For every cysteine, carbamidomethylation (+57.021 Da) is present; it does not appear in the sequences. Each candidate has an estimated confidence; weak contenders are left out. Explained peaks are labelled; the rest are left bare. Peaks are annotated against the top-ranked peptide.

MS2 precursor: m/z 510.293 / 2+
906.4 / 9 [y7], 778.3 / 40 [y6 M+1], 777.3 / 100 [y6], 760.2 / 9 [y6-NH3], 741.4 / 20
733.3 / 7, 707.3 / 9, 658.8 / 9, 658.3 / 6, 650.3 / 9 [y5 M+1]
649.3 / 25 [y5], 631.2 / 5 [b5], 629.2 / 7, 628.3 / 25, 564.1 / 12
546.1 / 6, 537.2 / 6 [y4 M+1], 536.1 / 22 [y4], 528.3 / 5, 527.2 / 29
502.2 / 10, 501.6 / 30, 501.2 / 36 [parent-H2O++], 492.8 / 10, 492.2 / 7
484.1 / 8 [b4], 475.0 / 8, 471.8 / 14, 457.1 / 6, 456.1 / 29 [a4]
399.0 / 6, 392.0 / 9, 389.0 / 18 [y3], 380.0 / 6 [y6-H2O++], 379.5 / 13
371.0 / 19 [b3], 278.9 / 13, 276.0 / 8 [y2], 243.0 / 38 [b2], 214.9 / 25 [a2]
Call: LEQLFLEK
Estimated probability: 99%
Modifications: none | Elemental formula: C48H78N10O14 | Share of listed intensity explained: 61% | Backbone bonds with an ion: 6 of 7 | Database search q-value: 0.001 | Precursor neutral mass: 1018.571 Da | Order not shown by the fragments: E7-K8

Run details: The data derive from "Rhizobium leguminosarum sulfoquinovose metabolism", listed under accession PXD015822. Taxonomy: Rhizobium cf. leguminosarum. Sample conditions: material: whole cell lysate; treatment: sulfoquinovose. Proteins were digested with trypsin. Measured on LTQ Orbitrap Elite (CID). Fragment masses are of low resolution, good to about 0.5 m/z.